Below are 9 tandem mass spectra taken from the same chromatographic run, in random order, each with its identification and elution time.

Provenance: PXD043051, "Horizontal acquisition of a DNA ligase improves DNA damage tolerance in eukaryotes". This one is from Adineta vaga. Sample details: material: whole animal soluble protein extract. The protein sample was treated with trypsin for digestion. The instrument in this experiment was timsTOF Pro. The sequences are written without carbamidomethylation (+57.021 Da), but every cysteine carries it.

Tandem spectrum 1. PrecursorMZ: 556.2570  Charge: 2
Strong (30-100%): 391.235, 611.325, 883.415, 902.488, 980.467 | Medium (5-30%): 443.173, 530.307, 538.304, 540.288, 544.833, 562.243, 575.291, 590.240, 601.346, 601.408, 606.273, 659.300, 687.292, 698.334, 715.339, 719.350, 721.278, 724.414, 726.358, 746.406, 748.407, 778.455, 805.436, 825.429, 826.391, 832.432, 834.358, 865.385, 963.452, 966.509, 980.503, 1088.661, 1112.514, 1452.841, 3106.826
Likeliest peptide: MPGQCFPFK, 99%
Assignments:
| m/z | ion |
|---|---|
| 391.235 | y3 |
| 443.173 | internal PGQC |
| 538.304 | y4 |
| 590.240 | internal PGQCF |
| 687.292 | internal PGQCFP |
| 698.334 | y5 |
| 721.278 | b6 |
| 826.391 | y6 |
| 883.415 | y7 |
| 963.452 | y8-NH3 |
| 980.467 | y8 |
Elution time: 44.7 minutes

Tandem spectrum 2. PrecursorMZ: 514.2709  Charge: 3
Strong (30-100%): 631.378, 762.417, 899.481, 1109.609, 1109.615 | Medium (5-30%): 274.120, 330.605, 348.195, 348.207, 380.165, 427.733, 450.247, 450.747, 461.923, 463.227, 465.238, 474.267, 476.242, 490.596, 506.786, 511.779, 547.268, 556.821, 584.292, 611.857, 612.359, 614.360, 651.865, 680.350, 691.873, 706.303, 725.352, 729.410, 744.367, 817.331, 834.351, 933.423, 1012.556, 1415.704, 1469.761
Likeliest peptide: ASCLPIHMETLLR, 99%
Assignments:
| m/z | ion |
|---|---|
| 274.120 | internal CL |
| 348.207 | internal PIH |
| 450.247 | y7^2 |
| 490.596 | y12^3 |
| 506.786 | y8^2 |
| 611.857 | y10^2 |
| 612.359 | y10^2+i |
| 614.360 | y5-NH3 |
| 631.378 | y5 |
| 691.873 | y11^2 |
| 762.417 | y6 |
| 899.481 | y7 |
| 1012.556 | y8 |
| 1109.615 | y9 |
| 1469.761 | y12 |
Elution time: 61.1 minutes

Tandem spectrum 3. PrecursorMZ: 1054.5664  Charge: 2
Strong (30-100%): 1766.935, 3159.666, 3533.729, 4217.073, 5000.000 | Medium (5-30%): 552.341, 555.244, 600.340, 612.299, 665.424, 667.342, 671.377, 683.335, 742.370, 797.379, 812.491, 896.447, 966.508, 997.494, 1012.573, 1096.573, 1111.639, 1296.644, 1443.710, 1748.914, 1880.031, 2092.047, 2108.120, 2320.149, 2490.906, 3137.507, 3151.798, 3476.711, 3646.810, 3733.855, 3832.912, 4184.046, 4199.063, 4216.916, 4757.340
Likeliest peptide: DLLPLLFEAVTVNANYTSK, 99%
Assignments:
| m/z | ion |
|---|---|
| 552.341 | b5 |
| 600.340 | internal PLLFE |
| 612.299 | y5 |
| 665.424 | b6 |
| 671.377 | internal PLLFEA |
| 683.335 | y6 |
| 797.379 | y7 |
| 812.491 | b7 |
| 896.447 | y8 |
| 997.494 | y9 |
| 1012.573 | b9 |
| 1096.573 | y10 |
| 1111.639 | b10 |
| 1296.644 | y12 |
| 1443.710 | y13 |
| 1748.914 | y16-H2O |
| 1766.935 | y16 |
| 1880.031 | y17 |
| 2108.120 | precursor |
Elution time: 98.6 minutes

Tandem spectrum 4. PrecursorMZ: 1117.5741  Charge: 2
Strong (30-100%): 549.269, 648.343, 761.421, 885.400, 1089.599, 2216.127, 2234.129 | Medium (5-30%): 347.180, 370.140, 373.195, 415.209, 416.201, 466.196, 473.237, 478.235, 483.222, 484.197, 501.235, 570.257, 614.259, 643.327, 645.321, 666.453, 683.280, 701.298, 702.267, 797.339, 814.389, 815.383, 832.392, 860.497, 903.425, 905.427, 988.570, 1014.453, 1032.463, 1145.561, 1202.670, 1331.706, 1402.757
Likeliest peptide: ESNGLMSLAELTQVLVAMAEK, 99%
Assignments:
| m/z | ion |
|---|---|
| 370.140 | b4-H2O |
| 473.237 | a5 |
| 478.235 | y4 |
| 483.222 | b5-H2O |
| 484.197 | b5-NH3 |
| 501.235 | b5 |
| 549.269 | y5 |
| 614.259 | b6-H2O |
| 648.343 | y6 |
| 701.298 | b7-H2O |
| 702.267 | b7-NH3 |
| 761.421 | y7 |
| 814.389 | b8-H2O |
| 832.392 | b8 |
| 860.497 | y8 |
| 885.400 | b9-H2O |
| 903.425 | b9 |
| 1014.453 | b10-H2O |
| 1032.463 | b10 |
| 1089.599 | y10 |
| 1145.561 | b11 |
| 1202.670 | y11 |
| 1331.706 | y12 |
| 1402.757 | y13 |
Elution time: 102.4 minutes

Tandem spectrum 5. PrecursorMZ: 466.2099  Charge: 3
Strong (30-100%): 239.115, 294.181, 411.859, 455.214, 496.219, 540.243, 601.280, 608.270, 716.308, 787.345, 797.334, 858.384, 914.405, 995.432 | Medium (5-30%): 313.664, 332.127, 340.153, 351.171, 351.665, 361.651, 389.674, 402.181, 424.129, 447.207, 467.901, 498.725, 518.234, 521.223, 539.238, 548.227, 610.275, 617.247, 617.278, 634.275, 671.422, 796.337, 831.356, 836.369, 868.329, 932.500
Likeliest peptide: YHTHAADFCFK, 99%
Assignments:
| m/z | ion |
|---|---|
| 239.115 | internal HT |
| 294.181 | y2 |
| 389.674 | b7-H2O^2 |
| 402.181 | b3 |
| 447.207 | internal HTHA |
| 521.223 | b4-H2O |
| 539.238 | b4 |
| 540.243 | y9-NH3^2 |
| 601.280 | y4 |
| 608.270 | y10-H2O^2 |
| 610.275 | b5 |
| 617.278 | y10^2 |
| 716.308 | y5 |
| 787.345 | y6 |
| 796.337 | b7 |
| 858.384 | y7 |
| 995.432 | y8 |
Elution time: 22.0 minutes

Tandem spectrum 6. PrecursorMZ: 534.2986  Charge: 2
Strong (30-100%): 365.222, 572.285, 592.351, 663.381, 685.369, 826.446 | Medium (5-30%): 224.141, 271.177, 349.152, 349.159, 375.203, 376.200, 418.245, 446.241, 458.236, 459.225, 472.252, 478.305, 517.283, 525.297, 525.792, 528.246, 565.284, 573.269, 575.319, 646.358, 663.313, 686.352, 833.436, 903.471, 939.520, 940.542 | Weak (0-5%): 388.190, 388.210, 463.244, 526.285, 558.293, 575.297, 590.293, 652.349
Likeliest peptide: QLYANIFAK, 99%
Assignments:
| m/z | ion |
|---|---|
| 224.141 | b2-H2O |
| 349.152 | internal YAN |
| 365.222 | y3 |
| 375.203 | internal NIF |
| 388.190 | b3-NH3 |
| 446.241 | internal ANIF |
| 458.236 | b4-H2O |
| 459.225 | b4-NH3 |
| 478.305 | y4 |
| 525.297 | precursor-H2O^2 |
| 525.792 | precursor-NH3^2 |
| 572.285 | b5-H2O |
| 573.269 | b5-NH3 |
| 575.319 | y5-NH3 |
| 590.293 | b5 |
| 592.351 | y5 |
| 646.358 | y6-NH3 |
| 663.381 | y6 |
| 685.369 | b6-H2O |
| 686.352 | b6-NH3 |
| 826.446 | y7 |
| 903.471 | b8-H2O |
| 939.520 | y8 |
Elution time: 49.2 minutes

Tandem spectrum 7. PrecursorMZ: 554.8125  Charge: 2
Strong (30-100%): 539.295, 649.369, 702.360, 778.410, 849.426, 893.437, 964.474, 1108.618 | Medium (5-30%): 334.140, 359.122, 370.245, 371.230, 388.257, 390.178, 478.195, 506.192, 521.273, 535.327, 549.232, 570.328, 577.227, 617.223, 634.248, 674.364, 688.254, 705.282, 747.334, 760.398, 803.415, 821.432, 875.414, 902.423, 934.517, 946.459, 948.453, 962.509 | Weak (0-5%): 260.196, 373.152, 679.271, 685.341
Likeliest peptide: RPGLDYFIK, 95%
Assignments:
| m/z | ion |
|---|---|
| 260.196 | y2 |
| 539.295 | b5 |
| 570.328 | y4 |
| 674.364 | a6 |
| 702.360 | b6 |
| 821.432 | a7 |
| 849.426 | b7 |
| 934.517 | a8 |
| 962.509 | b8 |
| 1108.618 | precursor |
Elution time: 41.8 minutes

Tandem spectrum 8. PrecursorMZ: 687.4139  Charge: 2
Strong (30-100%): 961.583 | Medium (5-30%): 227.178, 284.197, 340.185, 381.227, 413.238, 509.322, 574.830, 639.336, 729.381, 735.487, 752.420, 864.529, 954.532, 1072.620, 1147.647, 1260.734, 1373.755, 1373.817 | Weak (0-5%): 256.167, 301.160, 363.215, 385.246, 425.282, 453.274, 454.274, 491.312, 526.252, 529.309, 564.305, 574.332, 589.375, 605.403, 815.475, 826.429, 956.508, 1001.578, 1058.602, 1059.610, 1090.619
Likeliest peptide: ILGEPELIKPHK, 99%
Assignments:
| m/z | ion |
|---|---|
| 227.178 | b2 |
| 284.197 | b3 |
| 340.185 | internal PEL |
| 363.215 | y3-H2O |
| 381.227 | y3 |
| 385.246 | a4 |
| 413.238 | b4 |
| 453.274 | internal PELI |
| 491.312 | y4-H2O |
| 509.322 | y4 |
| 574.332 | y10^2 |
| 639.336 | b6 |
| 735.487 | y6 |
| 752.420 | b7 |
| 864.529 | y7 |
| 961.583 | y8 |
| 1090.619 | y9 |
| 1147.647 | y10 |
| 1260.734 | y11 |
| 1373.817 | precursor |
Elution time: 32.8 minutes

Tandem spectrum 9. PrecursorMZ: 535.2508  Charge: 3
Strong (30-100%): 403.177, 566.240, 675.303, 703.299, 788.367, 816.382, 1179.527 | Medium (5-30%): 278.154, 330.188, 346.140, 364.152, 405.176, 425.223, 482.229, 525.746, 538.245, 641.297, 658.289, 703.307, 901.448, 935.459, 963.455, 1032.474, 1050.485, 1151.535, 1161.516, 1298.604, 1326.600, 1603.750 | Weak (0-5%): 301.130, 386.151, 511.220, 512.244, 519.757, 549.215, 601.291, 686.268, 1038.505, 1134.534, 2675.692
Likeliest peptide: RMDYHLFSEFMK, 99%
Assignments:
| m/z | ion |
|---|---|
| 278.154 | y2 |
| 301.130 | internal YH |
| 346.140 | internal FSE-H2O |
| 364.152 | internal FSE |
| 386.151 | b3-NH3 |
| 403.177 | b3 |
| 425.223 | y3 |
| 482.229 | b7^2 |
| 511.220 | internal FSEF |
| 519.757 | y8^2 |
| 525.746 | b8^2 |
| 538.245 | a4 |
| 549.215 | b4-NH3 |
| 566.240 | b4 |
| 601.291 | y9^2 |
| 641.297 | y5 |
| 675.303 | a5 |
| 686.268 | b5-NH3 |
| 703.299 | b5 |
| 788.367 | y6 |
| 816.382 | b6 |
| 901.448 | y7 |
| 935.459 | a7 |
| 963.455 | b7 |
| 1032.474 | b8-H2O |
| 1038.505 | y8 |
| 1050.485 | b8 |
| 1151.535 | a9 |
| 1161.516 | b9-H2O |
| 1179.527 | b9 |
| 1298.604 | a10 |
| 1326.600 | b10 |
| 1603.750 | precursor |
Elution time: 62.1 minutes